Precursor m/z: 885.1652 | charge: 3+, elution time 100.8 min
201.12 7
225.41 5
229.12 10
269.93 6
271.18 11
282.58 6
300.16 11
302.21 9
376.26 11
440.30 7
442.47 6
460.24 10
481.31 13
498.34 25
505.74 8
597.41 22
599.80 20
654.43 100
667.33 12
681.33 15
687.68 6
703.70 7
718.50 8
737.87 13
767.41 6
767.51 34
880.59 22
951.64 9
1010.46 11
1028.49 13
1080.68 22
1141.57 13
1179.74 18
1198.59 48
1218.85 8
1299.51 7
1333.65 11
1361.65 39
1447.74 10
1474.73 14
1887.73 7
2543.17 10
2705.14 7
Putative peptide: [Carbamidomethyl]-IRLPDDC[Carbamidomethyl]TIGYIVEALLGVPLIR, 0.65 or something else, 0.35
Measured neutral mass: 2652.474 Da
Assignments:
201.12 7 int(VE-28)
225.41 5 none
229.12 10 int(VE)
269.93 6 none
271.18 11 y(2)-17
282.58 6 none
300.16 11 int(VEA)
302.21 9 none
376.26 11 none
440.30 7 b(3)
442.47 6 none
460.24 10 none
481.31 13 y(4)-17
498.34 25 y(4)
505.74 8 b(8)-18^2
597.41 22 y(5)
599.80 20 b(10)^2
654.43 100 y(6)
667.33 12 none
681.33 15 b(11)^2
687.68 6 none
703.70 7 none
718.50 8 none
737.87 13 b(12)^2
767.41 6 none
767.51 34 y(7)
880.59 22 y(8)
951.64 9 y(9)
1010.46 11 none
1028.49 13 b(8)
1080.68 22 y(10)
1141.57 13 b(9)
1179.74 18 y(11)
1198.59 48 b(10)
1218.85 8 none
1299.51 7 none
1333.65 11 a(11)
1361.65 39 b(11)
1447.74 10 none
1474.73 14 b(12)
1887.73 7 none
2543.17 10 none
2705.14 7 none

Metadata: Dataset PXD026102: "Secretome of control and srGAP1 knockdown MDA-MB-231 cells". Source species: Homo sapiens. The sample: strain: MDA-MB-231; material: conditioned medium (secretome); health: breast cancer; time: 48 h conditioning. Digestion protease: trypsin. Run on Q Exactive HF.